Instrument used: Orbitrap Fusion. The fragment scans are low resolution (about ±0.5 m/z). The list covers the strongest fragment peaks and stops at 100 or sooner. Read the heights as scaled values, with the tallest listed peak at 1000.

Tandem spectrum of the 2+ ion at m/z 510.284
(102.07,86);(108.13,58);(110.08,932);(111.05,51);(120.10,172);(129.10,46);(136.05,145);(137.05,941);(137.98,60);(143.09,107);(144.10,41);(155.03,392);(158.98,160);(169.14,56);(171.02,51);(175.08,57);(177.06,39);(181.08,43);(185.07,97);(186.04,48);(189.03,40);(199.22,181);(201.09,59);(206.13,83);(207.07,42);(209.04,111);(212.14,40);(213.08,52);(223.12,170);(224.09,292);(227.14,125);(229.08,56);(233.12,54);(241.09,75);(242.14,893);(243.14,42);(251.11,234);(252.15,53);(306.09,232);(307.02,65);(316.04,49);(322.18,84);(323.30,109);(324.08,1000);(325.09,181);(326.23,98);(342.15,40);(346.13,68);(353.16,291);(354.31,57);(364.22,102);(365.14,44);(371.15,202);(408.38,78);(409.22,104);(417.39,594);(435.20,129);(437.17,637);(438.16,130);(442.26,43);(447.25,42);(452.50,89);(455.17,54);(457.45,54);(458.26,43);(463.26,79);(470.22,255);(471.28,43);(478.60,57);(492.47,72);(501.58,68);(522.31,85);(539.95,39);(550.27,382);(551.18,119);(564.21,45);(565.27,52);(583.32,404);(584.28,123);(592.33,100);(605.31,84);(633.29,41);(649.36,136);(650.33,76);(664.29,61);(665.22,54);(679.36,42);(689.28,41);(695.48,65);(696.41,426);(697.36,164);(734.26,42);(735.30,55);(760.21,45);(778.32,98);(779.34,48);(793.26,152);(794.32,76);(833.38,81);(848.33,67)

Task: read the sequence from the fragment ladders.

For precursor m/z 510.284 and charge 2+: neutral mass 1018.553 Da.

y series | from C-terminus | start H2O + H+ (19.018):
y? 155.03: +136.01 = a gap, left open
y? 242.14: +87.11 = S
y? 371.15: +129.01 = E
y? 470.22: +99.07 = V
y? 583.32: +113.10 = L/I
y? 696.41: +113.09 = L/I
y? 833.38: +136.97 = H
Last y ion to MH+: 186.18 = a gap that fits W, or A + D, or E + G, or S + V (order open)

Series: b; read from: N-terminus; start: a proton (1.007):
b? 324.08: +323.07 = a gap that fits C(+57.02) + Y, or H + W (order open)
b? 437.17: +113.09 = L/I
b? 550.27: +113.10 = L/I
b? 649.36: +99.09 = V
b? 778.32: +128.96 = E
How far from the last b ion to MH+ minus water? 223.23 = a gap, left open

Combined: {186.18}HLLVES{136.01}. These steps give only the mass of each gap. Leu and Ile weigh the same, so both are written L.

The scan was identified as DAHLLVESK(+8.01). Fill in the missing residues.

186.18 Da is DA, whose residues add up to 186.064.
136.01 Da is K(+8.01), whose residues add up to 136.109.
Calculated mass 1018.554 Da; observed 1018.553 Da.

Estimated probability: 0.99
Marked peaks: Imm-H at 110.08, y1-H2O at 137.05, y1 at 155.03, a2 at 158.98, y2-H2O at 224.09, y2 at 242.14, b3-H2O at 306.09, b3 at 324.08, y3-H2O at 353.16, y3-H2O 13C at 354.31, y3 at 371.15, a4 at 409.22, y7++ at 417.39, b4 at 437.17, b4 13C at 438.16, y4 at 470.22, y4 13C at 471.28, a5 at 522.31, b5 at 550.27, b5 13C at 551.18, y5-H2O at 565.27, y5 at 583.32, y5 13C at 584.28, b6 at 649.36, b6 13C at 650.33, y6-NH3 at 679.36, y6 at 696.41, y6 13C at 697.36, b7 at 778.32, b7 13C at 779.34, y7 at 833.38